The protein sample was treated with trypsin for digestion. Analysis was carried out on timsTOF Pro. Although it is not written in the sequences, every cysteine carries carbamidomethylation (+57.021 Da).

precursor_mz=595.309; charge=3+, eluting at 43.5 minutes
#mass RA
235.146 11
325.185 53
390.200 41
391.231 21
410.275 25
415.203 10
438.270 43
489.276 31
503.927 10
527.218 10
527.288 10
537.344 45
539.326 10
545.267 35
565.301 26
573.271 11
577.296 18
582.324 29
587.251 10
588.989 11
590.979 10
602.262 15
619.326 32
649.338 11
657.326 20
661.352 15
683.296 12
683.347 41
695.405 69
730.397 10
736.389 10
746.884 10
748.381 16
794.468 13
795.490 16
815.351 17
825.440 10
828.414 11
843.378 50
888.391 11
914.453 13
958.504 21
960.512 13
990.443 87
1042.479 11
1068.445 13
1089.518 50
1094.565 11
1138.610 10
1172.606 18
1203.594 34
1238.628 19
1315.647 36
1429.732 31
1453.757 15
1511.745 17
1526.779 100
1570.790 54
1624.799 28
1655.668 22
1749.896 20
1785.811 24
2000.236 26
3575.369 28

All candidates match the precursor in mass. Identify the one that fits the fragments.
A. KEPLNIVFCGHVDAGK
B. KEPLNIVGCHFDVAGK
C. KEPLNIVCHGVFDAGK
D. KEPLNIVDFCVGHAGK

Candidate A. Number of matched b and y ions: 13 for A, 10 for B, 10 for C and 10 for D.

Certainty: 99%
Ion assignments:
390.20: y4
489.28: y5
683.35: y7
843.38: y8
990.44: y9
1089.52: y10
545.27: y10²⁺
1429.73: y13
1526.78: y14
828.41: y15²⁺
582.32: b5
695.41: b6
794.47: b7
565.30: b5-NH3
325.19: internal-PLN
438.27: internal-PLNI